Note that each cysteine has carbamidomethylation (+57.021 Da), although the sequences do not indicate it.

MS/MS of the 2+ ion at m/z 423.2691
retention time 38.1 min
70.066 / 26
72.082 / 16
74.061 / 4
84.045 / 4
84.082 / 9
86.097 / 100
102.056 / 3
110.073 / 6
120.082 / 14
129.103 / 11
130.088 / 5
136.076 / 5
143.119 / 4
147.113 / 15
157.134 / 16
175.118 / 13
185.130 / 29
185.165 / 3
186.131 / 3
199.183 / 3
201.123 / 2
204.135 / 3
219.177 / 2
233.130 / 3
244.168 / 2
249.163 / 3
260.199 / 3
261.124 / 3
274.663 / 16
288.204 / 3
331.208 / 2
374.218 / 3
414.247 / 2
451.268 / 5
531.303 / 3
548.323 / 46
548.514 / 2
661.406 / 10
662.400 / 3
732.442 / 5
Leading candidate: LALPYLR
Certainty: firm
Modified residues: none
Explained intensity: 70%
Backbone bonds with an ion: 6 of 6
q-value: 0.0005
Protein match: L-fucose dehydrogenase (HSD17B14, Q9BPX1)
Neutral mass: 844.524 Da
Fragment annotation: 70.066 immonium P | 86.097 immonium L/I | 136.076 immonium Y | 157.134 a2 | 175.118 y1 | 185.130 b2 | 233.130 int(PY-CO) | 261.124 int(PY) | 274.663 y4^2 | 288.204 y2 | 331.208 y5^2 | 451.268 y3 | 531.303 y4-NH3 | 548.323 y4 | 661.406 y5 | 732.442 y6

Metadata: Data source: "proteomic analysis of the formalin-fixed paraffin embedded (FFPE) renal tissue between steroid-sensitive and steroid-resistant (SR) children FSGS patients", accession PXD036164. Origin (species): Homo sapiens. Sample conditions: material: kidney biopsy, formalin-fixed paraffin-embedded; clinical group: focal segmental glomerulosclerosis (children). Protease for the digest: trypsin. Note that the data were acquired on Q Exactive HF with HCD fragmentation.